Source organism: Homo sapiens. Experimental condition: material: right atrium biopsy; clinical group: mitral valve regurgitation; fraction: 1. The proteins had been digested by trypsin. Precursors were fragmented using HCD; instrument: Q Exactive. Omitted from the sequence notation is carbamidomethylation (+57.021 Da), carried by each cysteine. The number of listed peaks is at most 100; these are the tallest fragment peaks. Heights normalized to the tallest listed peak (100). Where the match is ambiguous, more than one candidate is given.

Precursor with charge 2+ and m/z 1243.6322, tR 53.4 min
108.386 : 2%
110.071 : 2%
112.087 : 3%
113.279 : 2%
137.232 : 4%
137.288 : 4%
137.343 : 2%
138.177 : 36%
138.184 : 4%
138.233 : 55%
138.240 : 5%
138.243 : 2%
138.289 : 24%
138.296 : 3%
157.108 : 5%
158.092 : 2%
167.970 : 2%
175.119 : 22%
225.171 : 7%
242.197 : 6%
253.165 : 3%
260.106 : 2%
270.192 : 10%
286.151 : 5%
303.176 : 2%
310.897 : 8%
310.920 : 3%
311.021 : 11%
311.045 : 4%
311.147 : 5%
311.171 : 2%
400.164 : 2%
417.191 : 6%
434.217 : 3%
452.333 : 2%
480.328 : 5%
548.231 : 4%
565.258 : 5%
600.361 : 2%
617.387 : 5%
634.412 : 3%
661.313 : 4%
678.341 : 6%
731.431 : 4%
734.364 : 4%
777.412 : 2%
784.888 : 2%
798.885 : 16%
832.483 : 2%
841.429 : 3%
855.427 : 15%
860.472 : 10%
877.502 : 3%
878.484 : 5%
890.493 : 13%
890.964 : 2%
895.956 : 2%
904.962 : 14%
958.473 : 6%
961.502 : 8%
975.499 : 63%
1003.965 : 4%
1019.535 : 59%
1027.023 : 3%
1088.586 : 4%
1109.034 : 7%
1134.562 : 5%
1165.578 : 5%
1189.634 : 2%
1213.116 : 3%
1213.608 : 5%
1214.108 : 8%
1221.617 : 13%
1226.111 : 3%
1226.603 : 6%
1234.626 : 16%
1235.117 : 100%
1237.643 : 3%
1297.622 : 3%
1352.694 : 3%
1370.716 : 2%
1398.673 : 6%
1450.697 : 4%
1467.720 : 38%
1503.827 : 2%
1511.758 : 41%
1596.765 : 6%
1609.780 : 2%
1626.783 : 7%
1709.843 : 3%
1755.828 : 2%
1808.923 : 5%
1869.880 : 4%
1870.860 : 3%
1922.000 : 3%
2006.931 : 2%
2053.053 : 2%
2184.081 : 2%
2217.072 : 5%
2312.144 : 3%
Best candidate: RIPIHNEDITYDELVLMMQR (0.99)
PTMs: none
Precursor mass error: +1.6 ppm
Organism: Homo sapiens
Precursor neutral mass: 2485.250 Da
Order not shown by the fragments: P3-I4
Interpreted peaks: immonium H 110.071, immonium R-17 112.087, y1-18 157.108, y1-17 158.092, y1 175.119, a2 242.197, b2-17 253.165, MQ internal 260.106, b2 270.192, y2-17 286.151, y2 303.176, y3-17 417.191, y3 434.217, a4 452.333, b4 480.328, y4-17 548.231, y4 565.258, b5-17 600.361, b5 617.387, y5-17 661.313, y5 678.341, b6 731.431, b12^2 734.364, y6 777.412, b13^2 798.885, a7 832.483, b14^2 855.427, b7 860.472, y7 890.493, b15-18^2 895.956, b15^2 904.962, b8-17 958.473, b16^2 961.502, b8 975.499, y16^2 1003.965, y8 1019.535, b17^2 1027.023, b9 1088.586, y18^2 1109.034, y9 1134.562, y19^2 1165.578, b10 1189.634, p-18^2 1234.626, p-17^2 1235.117, y10 1297.622, b11 1352.694, y11 1398.673, b12-17 1450.697, b12 1467.720, y12 1511.758, b13 1596.765, y13 1626.783, b14 1709.843, y14 1755.828, b15 1808.923, y15 1869.880, b16 1922.000, y16 2006.931, b17 2053.053, b18 2184.081, y18 2217.072, b19 2312.144